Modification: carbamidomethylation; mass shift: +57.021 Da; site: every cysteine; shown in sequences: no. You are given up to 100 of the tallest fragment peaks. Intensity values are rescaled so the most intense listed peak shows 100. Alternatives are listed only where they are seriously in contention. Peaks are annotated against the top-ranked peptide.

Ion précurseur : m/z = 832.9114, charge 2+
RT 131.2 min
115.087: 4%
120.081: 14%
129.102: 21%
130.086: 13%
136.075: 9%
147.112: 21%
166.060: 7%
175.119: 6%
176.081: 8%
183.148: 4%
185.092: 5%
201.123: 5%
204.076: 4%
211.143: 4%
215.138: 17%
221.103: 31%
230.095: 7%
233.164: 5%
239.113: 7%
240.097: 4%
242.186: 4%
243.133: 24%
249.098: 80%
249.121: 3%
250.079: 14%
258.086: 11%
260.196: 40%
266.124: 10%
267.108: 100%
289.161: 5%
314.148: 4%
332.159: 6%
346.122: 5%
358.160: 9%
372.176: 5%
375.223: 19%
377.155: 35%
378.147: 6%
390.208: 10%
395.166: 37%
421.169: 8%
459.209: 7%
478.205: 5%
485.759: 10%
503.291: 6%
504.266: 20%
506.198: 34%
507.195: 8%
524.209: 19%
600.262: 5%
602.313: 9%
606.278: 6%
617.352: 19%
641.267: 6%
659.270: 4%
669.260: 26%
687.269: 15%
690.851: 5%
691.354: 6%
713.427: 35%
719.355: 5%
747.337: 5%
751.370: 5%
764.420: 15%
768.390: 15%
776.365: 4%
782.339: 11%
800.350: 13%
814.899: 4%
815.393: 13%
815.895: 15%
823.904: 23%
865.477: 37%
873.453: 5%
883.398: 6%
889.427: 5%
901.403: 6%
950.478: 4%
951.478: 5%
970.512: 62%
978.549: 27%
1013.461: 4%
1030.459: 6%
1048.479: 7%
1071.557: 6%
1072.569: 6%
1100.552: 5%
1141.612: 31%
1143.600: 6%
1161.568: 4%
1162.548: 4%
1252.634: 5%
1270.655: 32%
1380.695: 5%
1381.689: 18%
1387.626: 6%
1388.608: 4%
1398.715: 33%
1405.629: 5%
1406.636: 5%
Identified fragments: {"b2": 267.108, "b2-H2O": 249.098, "y2": 260.196, "b3": 395.166, "b3-H2O": 377.155, "b4-H2O": 506.198, "y11": 1398.715, "y10": 1270.655, "y9": 1141.612, "y8": 978.549, "b5-H2O": 669.260, "internal LE": 243.133, "prec-H2O++": 823.904, "y1-H2O": 129.102, "y1": 147.112, "y4": 504.266, "y5": 617.352, "y3": 375.223, "b4": 524.209, "y11-NH3": 1381.689, "internal IT": 215.138, "y6": 764.420, "b5": 687.269, "y12++": 768.390, "imm. F": 120.081, "b6": 800.350, "y1-NH3": 130.086, "b6-H2O": 782.339, "internal HQ": 266.124, "internal LED": 358.160, "imm. Y": 136.075, "internal QEY": 421.169, "b8": 1048.479, "a2": 239.113, "b7-H2O": 883.398, "b7": 901.403, "y11-NH3++": 691.354, "b8-H2O": 1030.459, "b11-H2O": 1387.626, "b11 13C": 1406.636, "b11": 1405.629, "y11-H2O": 1380.695, "y10-H2O": 1252.634, "y11-H2O++": 690.851, "b9": 1161.568, "b11-NH3": 1388.608, "y2-H2O": 242.186, "internal TF": 249.121}
Peptide: EHQEYITFLEDLK
Confidence: 0.99
PTMs: none
Theoretical neutral mass: 1663.8094 Da
Precursor mass error: -0.7 ppm
Backbone bonds with an ion: 12 of 12
From protein: Complement component 1 Q subcomponent-binding protein, mitochondrial (C1QBP, Q07021)
Taxon: Homo sapiens
Neutral mass: 1663.808 Da

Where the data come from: Sample organism: Homo sapiens. Acquired with HCD fragmentation.